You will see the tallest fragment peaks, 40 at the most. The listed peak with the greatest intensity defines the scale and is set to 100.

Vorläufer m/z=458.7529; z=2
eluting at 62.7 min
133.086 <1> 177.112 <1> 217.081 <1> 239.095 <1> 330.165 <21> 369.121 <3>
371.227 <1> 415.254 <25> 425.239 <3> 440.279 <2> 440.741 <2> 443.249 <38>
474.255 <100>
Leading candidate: SELIPGTTV (highly likely)
Modifications: none
Calculated monoisotopic mass: 915.4913 Da
Error: -0.1 ppm
Bond coverage: 3 of 8
Source protein: Integrin beta-3 (ITGB3, P05106)
Protein positions: 348-356
Species: Homo sapiens
Order not shown by the fragments: S1-E2, P5-V9
Fragment annotation:
217.081,b2
330.165,b3
415.254,a4
425.239,b4-H2O
443.249,b4
474.255,y5

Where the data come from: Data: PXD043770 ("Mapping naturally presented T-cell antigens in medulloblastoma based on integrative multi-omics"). The specimen is from Homo sapiens. Recorded for this sample: material: brain tumor tissue; clinical group: medulloblastoma; extract: HLA class I immunoprecipitation (W6/32). The analysis was done without digesting the sample with a protease. The measurements used Orbitrap Fusion Lumos as the mass spectrometer and CID for fragmentation.